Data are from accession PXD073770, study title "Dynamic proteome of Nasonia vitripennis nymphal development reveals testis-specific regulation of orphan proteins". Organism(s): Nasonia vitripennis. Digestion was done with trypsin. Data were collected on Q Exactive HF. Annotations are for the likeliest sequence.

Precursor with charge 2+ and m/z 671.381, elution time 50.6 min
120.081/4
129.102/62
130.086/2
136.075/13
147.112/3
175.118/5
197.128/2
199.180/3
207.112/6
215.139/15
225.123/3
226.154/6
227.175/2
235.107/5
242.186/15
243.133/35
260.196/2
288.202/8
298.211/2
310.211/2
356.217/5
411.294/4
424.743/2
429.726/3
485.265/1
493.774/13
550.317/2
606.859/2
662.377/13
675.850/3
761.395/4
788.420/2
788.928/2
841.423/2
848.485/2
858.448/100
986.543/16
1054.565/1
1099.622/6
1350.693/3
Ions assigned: y(1) (175.118) | y(2) (288.202) | y(6) (761.395) | y(7) (858.448) | y(7)(2+) (429.726) | y(8) (986.543) | y(8)(2+) (493.774) | y(9) (1099.622) | y(9)(2+) (550.317) | y(10)(2+) (606.859) | b(2) (243.133) | b(3) (356.217) | b(9) (1054.565) | y(7)-NH3 (841.423) | y(8)-NH3(2+) (485.265) | b(2)-H2O (225.123) | a(2) (215.139) | parent-H2O(2+) (662.377) | internal-PV (197.128) | internal-LI-CO (199.180) | internal-KP (226.154) | internal-LI (227.175) | internal-IK (242.186)
Likeliest peptide: ELIKPVMNELR (0.99)
Chemical formula: C59H104N16O17S
Monoisotopic mass: 1340.7486 Da
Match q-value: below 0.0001
Source protein: Apolipophorins (100120378, A0A7M7G5E8)
Protein positions: 3096-3106
Species: Nasonia vitripennis